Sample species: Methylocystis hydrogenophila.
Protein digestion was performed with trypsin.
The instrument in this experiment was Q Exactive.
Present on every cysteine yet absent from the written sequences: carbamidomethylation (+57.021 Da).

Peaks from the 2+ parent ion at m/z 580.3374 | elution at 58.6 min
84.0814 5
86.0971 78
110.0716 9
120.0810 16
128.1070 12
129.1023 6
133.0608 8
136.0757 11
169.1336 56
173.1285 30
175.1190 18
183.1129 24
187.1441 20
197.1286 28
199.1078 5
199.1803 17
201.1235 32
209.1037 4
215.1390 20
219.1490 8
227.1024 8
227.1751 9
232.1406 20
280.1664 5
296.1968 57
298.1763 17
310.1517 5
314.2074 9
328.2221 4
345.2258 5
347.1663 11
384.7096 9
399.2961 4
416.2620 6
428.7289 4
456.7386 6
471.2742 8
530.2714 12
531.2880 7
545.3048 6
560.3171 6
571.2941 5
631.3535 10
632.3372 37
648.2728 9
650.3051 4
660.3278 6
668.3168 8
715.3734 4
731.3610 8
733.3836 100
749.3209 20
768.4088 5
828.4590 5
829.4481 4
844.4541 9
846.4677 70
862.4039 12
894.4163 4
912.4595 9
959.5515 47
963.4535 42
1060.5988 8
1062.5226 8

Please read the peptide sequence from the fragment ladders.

The precursor ion (m/z 580.3374, charge 2+) has a neutral mass of 1158.660 Da.

Series: y; read from: C-terminus; start: water plus a proton (19.018):
y1 175.1190: +156.1012 = R
y3 416.2620: +241.1430 = a gap that may be L/I + Q (this step gives no order)
y4 545.3048: +129.0428 = E
y5 632.3372: +87.0324 = S
y6 733.3836: +101.0464 = T
y7 846.4677: +113.0841 = L/I
y8 959.5515: +113.0838 = L/I
y9 1060.5988: +101.0473 = T
Intact peptide (MH+) less the final y ion: 99.07 = V

With a proton (1.007) as the starting point, the b ladder from the N-terminus reads:
b2 201.1235: +200.1162 = a gap that may be L/I + S, or T + V (this step gives no order)
b3 314.2074: +113.0839 = L/I

Combined: VTLLTSE[gap 241.1430]R. These steps give only the mass of each gap. Any L could be I.

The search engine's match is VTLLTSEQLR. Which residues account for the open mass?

QL weighs 241.143, for the gap of 241.1430.
Total: 1158.661 Da calculated, 1158.660 Da from the precursor.

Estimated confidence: 0.99
Annotated peaks:
  175.1190 y1 +R
  416.2620 y3 +QL
  545.3048 y4 +E
  632.3372 y5 +S
  733.3836 y6 +T
  846.4677 y7 +L
  959.5515 y8 +L
  1060.5988 y9 +T
  201.1235 b2 +VT
  314.2074 b3 +L
  715.3734 y6-H2O
  828.4590 y7-H2O
  829.4481 y7-NH3
  471.2742 y8-H2O^2+
  183.1129 b2-H2O
  296.1968 b3-H2O
  173.1285 a2
  187.1441 internal-TL-CO
  197.1286 internal-TL-H2O
  199.1803 internal-LL-CO
  215.1390 internal-TL
  227.1751 internal-LL
  328.2221 internal-TLL
  86.0971 imm L/I